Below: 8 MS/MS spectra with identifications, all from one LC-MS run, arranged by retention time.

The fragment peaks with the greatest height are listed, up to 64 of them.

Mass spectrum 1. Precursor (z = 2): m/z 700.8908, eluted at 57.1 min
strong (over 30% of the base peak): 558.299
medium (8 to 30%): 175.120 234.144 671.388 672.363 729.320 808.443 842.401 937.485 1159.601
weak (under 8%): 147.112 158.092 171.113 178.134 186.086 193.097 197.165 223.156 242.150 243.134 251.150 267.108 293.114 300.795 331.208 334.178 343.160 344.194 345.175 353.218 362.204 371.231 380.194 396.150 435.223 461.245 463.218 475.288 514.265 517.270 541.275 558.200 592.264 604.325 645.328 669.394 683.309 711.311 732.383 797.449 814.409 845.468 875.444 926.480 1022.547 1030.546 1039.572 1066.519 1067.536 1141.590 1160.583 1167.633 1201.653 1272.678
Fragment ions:
- 147.112: y1
- 234.144: y2
- 344.194: y3-H2O
- 345.175: y3-NH3
- 353.218: b3-H2O
- 362.204: y3
- 371.231: b3
- 475.288: y4
- 604.325: y5
- 669.394: b6
- 732.383: y6
- 797.449: b7
- 845.468: y7
- 926.480: b8
- 1022.547: b9-NH3
- 1030.546: y9
- 1039.572: b9
- 1141.590: y10-H2O
- 1159.601: y10
- 1167.633: b10
- 1272.678: y11
Peptide: KLEGQLQELQSK (99%)
Elemental formula: C60H105N17O21
Precursor mass error: -0.0 ppm
Backbone bonds with an ion: 10 of 11
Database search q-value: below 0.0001
Observed mass: 1399.767 Da
Order not fixed by the main ion series: G4-Q5
Likely also present: LGYEEHIPGQTR, charge 2, m/z 700.35; its peaks: b2 171.113, y1 175.120, y4 461.245, b4 463.218, y5 558.299, b5 592.264, b6 729.320, y7 808.443, b7 842.401, y8 937.485, y9 1066.519

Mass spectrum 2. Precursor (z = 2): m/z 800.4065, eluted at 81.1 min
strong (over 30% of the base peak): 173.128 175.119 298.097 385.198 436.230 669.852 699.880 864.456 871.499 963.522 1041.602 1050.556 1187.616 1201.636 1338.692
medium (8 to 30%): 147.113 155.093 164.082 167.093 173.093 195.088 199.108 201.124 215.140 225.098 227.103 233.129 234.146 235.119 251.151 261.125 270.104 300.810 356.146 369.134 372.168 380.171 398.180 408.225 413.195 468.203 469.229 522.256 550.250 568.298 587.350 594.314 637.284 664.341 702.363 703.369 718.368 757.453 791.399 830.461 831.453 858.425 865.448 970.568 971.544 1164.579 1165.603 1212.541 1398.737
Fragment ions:
- 175.119: y1
- 385.198: a4
- 413.195: b4
- 436.230: y4
- 522.256: a5
- 550.250: b5
- 594.314: y11++
- 637.284: b6
- 664.341: y6
- 791.399: precursor-H2O++
- 864.456: y8
- 963.522: y9
- 1050.556: y10
- 1164.579: b11
- 1187.616: y11
Peptide: AFGHHSVSLLDGGFR (99%)
Elemental formula: C72H106N22O20
Precursor mass error: +1.9 ppm
Backbone bonds with an ion: 7 of 14
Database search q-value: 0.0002
Observed mass: 1598.798 Da
Order not fixed by the main ion series: A1-H4, S8-L9, L10-D11, G12-F14

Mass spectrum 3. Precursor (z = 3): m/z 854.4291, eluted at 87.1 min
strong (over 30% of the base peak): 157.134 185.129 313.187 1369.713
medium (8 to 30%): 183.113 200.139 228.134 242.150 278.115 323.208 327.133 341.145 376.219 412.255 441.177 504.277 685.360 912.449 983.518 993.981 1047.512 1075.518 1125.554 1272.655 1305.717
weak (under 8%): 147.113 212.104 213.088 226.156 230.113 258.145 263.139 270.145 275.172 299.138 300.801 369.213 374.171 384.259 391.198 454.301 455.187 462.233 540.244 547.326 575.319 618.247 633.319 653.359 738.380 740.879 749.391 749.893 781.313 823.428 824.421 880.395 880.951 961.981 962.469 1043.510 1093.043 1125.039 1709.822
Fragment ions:
- 147.113: y1
- 157.134: a2
- 185.129: b2
- 200.139: int QV-CO
- 212.104: int NP
- 213.088: int PD
- 226.156: int PK
- 228.134: int QV
- 230.113: int TQ
- 242.150: int IQ
- 258.145: y2-NH3
- 263.139: int VY
- 275.172: y2
- 278.115: int YN
- 299.138: int YY-CO
- 313.187: b3
- 323.208: int PPK
- 327.133: int YY
- 341.145: int PDQ
- 376.219: y3
- 384.259: a4
- 391.198: int QVY
- 412.255: b4
- 441.177: int YYN
- 455.187: int NPDQ
- 504.277: y5
- 540.244: int VYYN
- 547.326: a5
- 575.319: b5
- 633.319: y6
- 653.359: y13-CH4SO++
- 685.360: y13++
- 738.380: b6
- 740.879: y14-NH3++
- 749.391: y14++
- 749.893: y14++ isotope
- 912.449: y17++
- 961.981: y18-CH4SO++
- 983.518: y10-CH4SO
- 993.981: y18++
- 1043.510: y19-CH4SO++
- 1047.512: y10
- 1075.518: y19++
- 1093.043: y20-CH4SO++
- 1125.039: y20++
- 1272.655: y12
- 1305.717: y13-CH4SO
- 1369.713: y13
Peptide: AIQVYYNPDQPPKPGM[+15.9949]IEGATQK (99%)
Elemental formula: C114H177N29O36S
Precursor mass error: +0.9 ppm
Backbone bonds with an ion: 14 of 22
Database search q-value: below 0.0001
Observed mass: 2560.265 Da
Order not fixed by the main ion series: A1-I2, N7-D9, P12-K13, P14-I17, G19-A20

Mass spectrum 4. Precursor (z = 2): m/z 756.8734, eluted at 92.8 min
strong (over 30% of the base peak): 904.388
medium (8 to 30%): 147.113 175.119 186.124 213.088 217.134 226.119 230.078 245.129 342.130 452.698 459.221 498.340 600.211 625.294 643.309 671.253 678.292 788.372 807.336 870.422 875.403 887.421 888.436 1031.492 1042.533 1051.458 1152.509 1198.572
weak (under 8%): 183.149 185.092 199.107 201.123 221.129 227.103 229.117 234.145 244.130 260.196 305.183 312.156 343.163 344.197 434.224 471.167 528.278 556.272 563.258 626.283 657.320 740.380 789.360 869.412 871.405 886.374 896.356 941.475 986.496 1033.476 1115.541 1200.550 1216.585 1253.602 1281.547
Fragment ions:
- 147.113: y1
- 230.078: b2
- 343.163: b3
- 625.294: b6-H2O
- 626.283: b6-NH3
- 643.309: b6
- 788.372: b7-H2O
- 941.475: y8
- 1042.533: y9
Peptide: NDLQTAYEGFVQK (90%)
Elemental formula: C67H101N17O23
Precursor mass error: +4.4 ppm
Backbone bonds with an ion: 6 of 12
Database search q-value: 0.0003
Observed mass: 1511.732 Da
Order not fixed by the main ion series: N1-D2, Y7-Q12
Likely also present: DKNTPSPFVETFPEDEEASK, charge 3, m/z 756.35; its peaks: y2 234.145, b2 244.130, y3 305.183, y4 434.224, b4 459.221, b5 556.272, y6 678.292, y7 807.336, y8 904.388, b9 986.496, y9 1051.458, b10 1115.541, y10 1152.509, b11 1216.585, y11 1281.547

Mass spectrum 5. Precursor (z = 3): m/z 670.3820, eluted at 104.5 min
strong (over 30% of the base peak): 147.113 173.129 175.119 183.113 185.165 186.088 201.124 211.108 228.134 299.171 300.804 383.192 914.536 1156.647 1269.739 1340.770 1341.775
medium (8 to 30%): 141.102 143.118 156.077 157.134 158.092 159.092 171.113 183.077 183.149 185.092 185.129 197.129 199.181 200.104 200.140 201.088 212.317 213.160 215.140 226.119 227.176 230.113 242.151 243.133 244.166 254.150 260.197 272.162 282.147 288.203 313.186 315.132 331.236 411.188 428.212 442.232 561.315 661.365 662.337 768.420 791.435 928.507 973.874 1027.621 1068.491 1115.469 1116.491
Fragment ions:
- 147.113: y1
- 200.140: a2
- 211.108: b2-NH3
- 228.134: b2
- 260.197: y2
- 272.162: y5-H2O++
- 282.147: b3-NH3
- 299.171: b3
- 313.186: int IQA
- 315.132: int NAE
- 331.236: y3
- 411.188: b4-NH3
- 428.212: b4
- 442.232: int AEIQ
- 561.315: y5
- 914.536: y8
- 1027.621: y9
- 1156.647: y10
- 1269.739: y11
- 1340.770: y12
- 1341.775: y12 isotope
Peptide: INAEIQALELPQKTEALK (99%)
Elemental formula: C89H153N23O29
Precursor mass error: +1.8 ppm
Backbone bonds with an ion: 12 of 17
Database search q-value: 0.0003
Observed mass: 2008.124 Da
Order not fixed by the main ion series: I1-N2, I5-Q6, P11-K13, T14-E15

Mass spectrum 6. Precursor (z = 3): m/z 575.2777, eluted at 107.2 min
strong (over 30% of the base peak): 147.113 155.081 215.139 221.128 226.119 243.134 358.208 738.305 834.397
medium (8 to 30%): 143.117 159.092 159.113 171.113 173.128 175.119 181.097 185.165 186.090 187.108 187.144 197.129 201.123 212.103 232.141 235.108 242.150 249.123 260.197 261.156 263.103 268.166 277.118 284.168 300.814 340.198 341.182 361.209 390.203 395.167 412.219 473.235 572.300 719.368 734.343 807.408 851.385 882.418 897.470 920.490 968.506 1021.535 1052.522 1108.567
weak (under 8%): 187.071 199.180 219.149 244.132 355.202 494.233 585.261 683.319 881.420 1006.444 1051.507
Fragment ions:
- 147.113: y1
- 215.139: a2
- 243.134: b2
- 244.132: y2-NH3
- 261.156: y2
- 340.198: y3-H2O
- 341.182: y3-NH3
- 358.208: y3
- 390.203: b3
- 473.235: y4
- 572.300: y5
- 719.368: y6
- 834.397: y7
Peptide: IEFEGQSVDFVDPNK (99%)
Elemental formula: C77H114N18O27
Precursor mass error: +0.7 ppm
Backbone bonds with an ion: 9 of 14
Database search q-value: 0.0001
Observed mass: 1722.811 Da
Order not fixed by the main ion series: I1-E2, E4-V8
Likely also present: AADHVEDLPGALSTLSDLHAHK, charge 4, m/z 575.04; its peaks: b4 395.167, b5 494.233, b7 738.305, y7 807.408, b8 851.385, y8 920.490, y9 1021.535, y10 1108.567

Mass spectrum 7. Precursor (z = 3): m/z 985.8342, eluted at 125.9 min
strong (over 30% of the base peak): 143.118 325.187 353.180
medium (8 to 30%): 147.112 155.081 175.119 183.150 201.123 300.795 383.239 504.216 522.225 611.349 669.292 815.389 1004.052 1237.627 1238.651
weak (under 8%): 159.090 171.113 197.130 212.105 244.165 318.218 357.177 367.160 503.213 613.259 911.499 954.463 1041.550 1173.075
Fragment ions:
- 147.112: y1
- 155.081: a2
- 212.105: a3
- 325.187: a4
- 353.180: b4
- 367.160: int PGPD
- 383.239: y3
- 611.349: y5
- 911.499: y8
- 1004.052: y18++
- 1173.075: b23++
- 1237.627: y23++
Peptide: [-17.0265]-QAGIEPGPDTYLALLNAHAEKGDIDHVK (90%)
Elemental formula: C131H203N35O43
Precursor mass error: +1.1 ppm
Backbone bonds with an ion: 7 of 27
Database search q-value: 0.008
Observed mass: 2954.481 Da
Order not fixed by the main ion series: Q1-I4, P6-T10, Y11-E20, K21-D23, I24-D25, H26-V27

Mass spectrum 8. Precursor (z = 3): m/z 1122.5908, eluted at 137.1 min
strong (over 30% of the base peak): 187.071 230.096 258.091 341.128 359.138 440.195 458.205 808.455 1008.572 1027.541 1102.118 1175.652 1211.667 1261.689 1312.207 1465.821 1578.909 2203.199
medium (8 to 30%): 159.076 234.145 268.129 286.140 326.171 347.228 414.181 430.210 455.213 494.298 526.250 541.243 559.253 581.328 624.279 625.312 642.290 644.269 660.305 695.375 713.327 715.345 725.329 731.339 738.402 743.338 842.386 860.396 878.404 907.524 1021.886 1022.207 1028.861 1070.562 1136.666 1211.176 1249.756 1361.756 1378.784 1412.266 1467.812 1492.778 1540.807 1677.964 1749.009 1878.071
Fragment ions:
- 159.076: a2
- 187.071: b2
- 230.096: int PC[+57.0215]-CO
- 234.145: y2
- 258.091: int PC[+57.0215]
- 268.129: b3-H2O
- 286.140: b3
- 326.171: int EVP
- 341.128: int PC[+57.0215]T-H2O
- 347.228: y3
- 359.138: int PC[+57.0215]T
- 455.213: int PLDE
- 458.205: int VPC[+57.0215]T
- 494.298: y4
- 526.250: int PLDEA
- 559.253: int PC[+57.0215]TVT
- 581.328: y5
- 644.269: b6
- 660.305: int PC[+57.0215]TVTT
- 695.375: y6
- 715.345: a7
- 725.329: b7-H2O
- 743.338: b7
- 808.455: y7
- 907.524: y8
- 1008.572: y9
- 1027.541: y28+++
- 1102.118: y20++
- 1136.666: y10
- 1175.652: y21++
- 1211.176: y22++
- 1249.756: y11
- 1261.689: y23++
- 1312.207: y24++
- 1361.756: y25++
- 1378.784: y12
- 1412.266: y26++
- 1465.821: y13
- 1540.807: y28++
- 1578.909: y14
- 1677.964: y15
- 1749.009: y16
- 1878.071: y17
- 2203.199: y20
Peptide: GEVPC[+57.0215]TVTTAFPLDEAVLSELKTVLNSFLSK (99%)
Elemental formula: C151H245N35O49S
Precursor mass error: +0.9 ppm
Backbone bonds with an ion: 25 of 30
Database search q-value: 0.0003
Observed mass: 3364.751 Da
Order not fixed by the main ion series: G1-E2, P4-C5, P12-D14, S30-K31

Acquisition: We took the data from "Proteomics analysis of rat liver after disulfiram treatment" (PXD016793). This sample is of Rattus norvegicus origin. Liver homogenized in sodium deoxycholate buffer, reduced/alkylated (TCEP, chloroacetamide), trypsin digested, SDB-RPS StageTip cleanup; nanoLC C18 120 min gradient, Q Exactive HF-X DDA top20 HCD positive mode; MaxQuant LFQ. Conditions of this sample: strain: Sprague-Dawley; material: liver; treatment: disulfiram; dose: 100 mg/kg body weight; medium: standard diet; time: 12 weeks. Cleavage enzyme: trypsin. Fragmentation by HCD.